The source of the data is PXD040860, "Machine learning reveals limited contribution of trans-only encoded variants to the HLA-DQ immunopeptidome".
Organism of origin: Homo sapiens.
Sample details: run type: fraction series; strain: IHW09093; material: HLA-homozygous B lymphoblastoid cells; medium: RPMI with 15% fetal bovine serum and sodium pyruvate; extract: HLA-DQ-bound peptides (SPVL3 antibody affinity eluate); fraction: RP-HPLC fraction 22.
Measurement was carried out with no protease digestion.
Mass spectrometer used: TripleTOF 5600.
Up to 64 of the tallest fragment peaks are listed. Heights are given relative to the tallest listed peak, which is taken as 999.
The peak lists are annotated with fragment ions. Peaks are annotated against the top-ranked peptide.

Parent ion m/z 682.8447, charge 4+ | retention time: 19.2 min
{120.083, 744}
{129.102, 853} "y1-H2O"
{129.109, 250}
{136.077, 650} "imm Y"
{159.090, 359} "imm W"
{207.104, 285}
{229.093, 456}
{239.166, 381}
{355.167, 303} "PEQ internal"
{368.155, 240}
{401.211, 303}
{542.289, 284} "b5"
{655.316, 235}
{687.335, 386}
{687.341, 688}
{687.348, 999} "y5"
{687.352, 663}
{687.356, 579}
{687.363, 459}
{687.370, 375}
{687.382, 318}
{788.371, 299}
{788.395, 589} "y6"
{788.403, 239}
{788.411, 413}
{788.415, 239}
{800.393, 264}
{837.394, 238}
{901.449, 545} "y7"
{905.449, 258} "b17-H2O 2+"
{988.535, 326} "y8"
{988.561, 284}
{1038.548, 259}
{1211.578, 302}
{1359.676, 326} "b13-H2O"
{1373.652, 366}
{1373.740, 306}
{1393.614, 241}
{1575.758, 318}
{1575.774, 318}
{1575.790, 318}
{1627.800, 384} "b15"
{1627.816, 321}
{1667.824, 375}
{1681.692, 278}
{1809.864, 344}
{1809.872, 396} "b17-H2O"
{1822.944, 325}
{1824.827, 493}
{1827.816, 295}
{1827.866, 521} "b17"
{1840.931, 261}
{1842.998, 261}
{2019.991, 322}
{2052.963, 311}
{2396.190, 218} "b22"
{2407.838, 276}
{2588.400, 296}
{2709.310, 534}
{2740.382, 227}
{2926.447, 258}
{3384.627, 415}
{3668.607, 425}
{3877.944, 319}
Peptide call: TPSKQSNNKYAASSYLSLTPEQWK [0.90]
Mods: none
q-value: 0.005